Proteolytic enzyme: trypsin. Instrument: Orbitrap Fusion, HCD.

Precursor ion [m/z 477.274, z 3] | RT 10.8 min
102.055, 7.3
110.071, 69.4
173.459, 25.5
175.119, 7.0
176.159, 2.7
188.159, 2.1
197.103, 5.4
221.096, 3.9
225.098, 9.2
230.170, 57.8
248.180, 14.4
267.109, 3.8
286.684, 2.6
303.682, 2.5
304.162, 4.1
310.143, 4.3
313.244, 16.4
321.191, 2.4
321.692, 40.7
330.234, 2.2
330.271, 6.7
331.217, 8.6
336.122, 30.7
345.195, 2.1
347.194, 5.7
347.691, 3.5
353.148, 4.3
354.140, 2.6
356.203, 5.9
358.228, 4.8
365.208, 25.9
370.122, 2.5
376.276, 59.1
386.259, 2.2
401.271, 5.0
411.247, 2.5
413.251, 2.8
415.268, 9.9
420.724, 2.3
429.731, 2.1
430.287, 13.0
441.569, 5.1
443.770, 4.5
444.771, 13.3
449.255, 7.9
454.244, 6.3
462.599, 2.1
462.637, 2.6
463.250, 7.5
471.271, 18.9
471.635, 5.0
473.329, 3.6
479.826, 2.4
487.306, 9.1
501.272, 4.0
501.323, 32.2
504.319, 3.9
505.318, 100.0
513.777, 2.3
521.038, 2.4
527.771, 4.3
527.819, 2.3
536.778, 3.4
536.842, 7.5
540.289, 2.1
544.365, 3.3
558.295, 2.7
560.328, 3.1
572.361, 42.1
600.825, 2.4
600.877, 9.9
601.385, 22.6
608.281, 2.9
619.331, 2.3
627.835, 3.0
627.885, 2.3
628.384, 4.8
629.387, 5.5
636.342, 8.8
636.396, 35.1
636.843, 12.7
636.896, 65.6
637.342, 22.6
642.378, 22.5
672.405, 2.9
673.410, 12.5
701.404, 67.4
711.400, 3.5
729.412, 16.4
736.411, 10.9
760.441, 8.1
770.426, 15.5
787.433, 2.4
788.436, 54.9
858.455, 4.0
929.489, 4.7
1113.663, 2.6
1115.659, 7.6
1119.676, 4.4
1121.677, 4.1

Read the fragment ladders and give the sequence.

The precursor at m/z 477.274, charge 3+, has a neutral mass of 1428.800 Da.

y ions in order from the C-terminus, measured from water plus a proton (19.018):
y1 376.276: +357.258 = K(+229.16)
y2 505.318: +129.042 = E
y3 642.378: +137.060 = H
y4 729.412: +87.034 = S
y5 858.455: +129.043 = E
y6 929.489: +71.034 = A
Going from the last y ion to the whole peptide (MH+): 500.32 = a gap (residues unknown)

Reading from the N-terminal end, the b series starts at a proton (1.007):
b1 331.217: +330.210 = T with the terminal +229.16
b2 430.287: +99.070 = V
b3 501.323: +71.036 = A
b4 572.361: +71.038 = A
b5 701.404: +129.043 = E
b6 788.436: +87.032 = S
Difference between MH+ less water and the last b ion: 623.36 = a gap (residues unknown)

Peptide: [TMT6plex]-TVAAESHEK[TMT6plex] | calculated mass: 1428.798 Da.

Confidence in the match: 99%
Ions assigned: 102.055 (immonium E), 110.071 (immonium H), 197.103 (internal SH-CO), 225.098 (internal SH), 230.170 (tag ion), 267.109 (internal HE), 321.692 (y3++), 331.217 (b1+), 354.140 (internal ESH), 356.203 (y4-H2O++), 365.208 (y4++), 376.276 (y1+), 420.724 (y5-H2O++), 429.731 (y5++), 430.287 (b2+), 454.244 (b7-H2O++), 463.250 (b7++), 471.271 (parent-H2O+++), 473.329 (a3+), 487.306 (y2-H2O+), 501.323 (b3+), 505.318 (y2+), 527.771 (b8++), 544.365 (a4+), 572.361 (b4+), 642.378 (y3+), 673.410 (a5+), 701.404 (b5+), 711.400 (y4-H2O+), 729.412 (y4+), 760.441 (a6+), 770.426 (b6-H2O+), 788.436 (b6+), 858.455 (y5+), 929.489 (y6+)